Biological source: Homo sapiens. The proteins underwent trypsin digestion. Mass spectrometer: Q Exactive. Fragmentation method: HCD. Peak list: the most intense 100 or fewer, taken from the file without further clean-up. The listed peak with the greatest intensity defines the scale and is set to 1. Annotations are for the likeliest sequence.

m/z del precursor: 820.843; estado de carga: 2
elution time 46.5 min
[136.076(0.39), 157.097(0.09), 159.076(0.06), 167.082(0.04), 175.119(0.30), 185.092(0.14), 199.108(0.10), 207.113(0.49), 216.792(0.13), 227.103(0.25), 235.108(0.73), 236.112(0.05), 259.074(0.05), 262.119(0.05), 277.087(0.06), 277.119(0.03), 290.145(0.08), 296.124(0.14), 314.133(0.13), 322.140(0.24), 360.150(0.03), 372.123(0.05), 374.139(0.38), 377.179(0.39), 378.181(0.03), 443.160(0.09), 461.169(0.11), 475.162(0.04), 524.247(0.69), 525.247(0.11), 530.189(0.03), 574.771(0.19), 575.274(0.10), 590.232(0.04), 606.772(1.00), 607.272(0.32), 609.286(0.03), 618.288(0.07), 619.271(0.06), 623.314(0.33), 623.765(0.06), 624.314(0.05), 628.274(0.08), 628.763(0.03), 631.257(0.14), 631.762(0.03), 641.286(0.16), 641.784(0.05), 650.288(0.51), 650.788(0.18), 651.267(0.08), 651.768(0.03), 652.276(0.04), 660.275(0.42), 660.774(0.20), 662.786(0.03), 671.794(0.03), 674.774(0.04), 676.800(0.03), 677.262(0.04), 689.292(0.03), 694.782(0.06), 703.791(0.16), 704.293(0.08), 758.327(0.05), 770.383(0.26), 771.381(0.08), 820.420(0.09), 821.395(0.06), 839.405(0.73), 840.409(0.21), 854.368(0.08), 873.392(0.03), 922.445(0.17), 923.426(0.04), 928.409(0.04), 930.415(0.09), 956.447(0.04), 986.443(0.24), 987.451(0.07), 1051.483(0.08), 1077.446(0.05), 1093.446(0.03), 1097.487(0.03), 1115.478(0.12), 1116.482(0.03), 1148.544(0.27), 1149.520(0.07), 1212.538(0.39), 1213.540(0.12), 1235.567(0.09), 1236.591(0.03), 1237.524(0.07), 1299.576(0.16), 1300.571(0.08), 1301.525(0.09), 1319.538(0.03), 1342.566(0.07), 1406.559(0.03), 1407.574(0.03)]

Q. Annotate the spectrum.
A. immonium Y = 136.076; y1 = 175.119; a2 = 207.113; b2 = 235.108; b2+i = 236.112; y2 = 290.145; int(SPE-H2O) = 296.124; int(SPE) = 314.133; b3 = 322.140; y3-NH3 = 360.150; y3 = 377.179; y3+i = 378.181; y4 = 524.247; y4+i = 525.247; y5 = 623.314; y5+i = 624.314; y10-H2O^2 = 651.267; y10-H2O^2+i = 651.768; y10-H2O^2+2i = 652.276; y10^2 = 660.275; y10^2+i = 660.774; y11-H2O^2 = 694.782; y11^2 = 703.791; y11^2+i = 704.293; y6 = 770.383; y6+i = 771.381; y7 = 930.415; y8 = 1093.446; y10-H2O = 1301.525; y10 = 1319.538

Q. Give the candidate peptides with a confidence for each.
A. YASPEM[+31.9898]C[+57.0215]FVFSDR (confidence 0.90)

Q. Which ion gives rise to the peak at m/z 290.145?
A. That peak, m/z 290.145, is y2: the last 2 residues (DR), charge 1+.

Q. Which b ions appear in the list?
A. b2 and b3.

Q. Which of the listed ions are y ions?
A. y1, y2, y3, y4, y5, y6, y7, y8, y10 and y11.

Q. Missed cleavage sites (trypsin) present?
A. None present.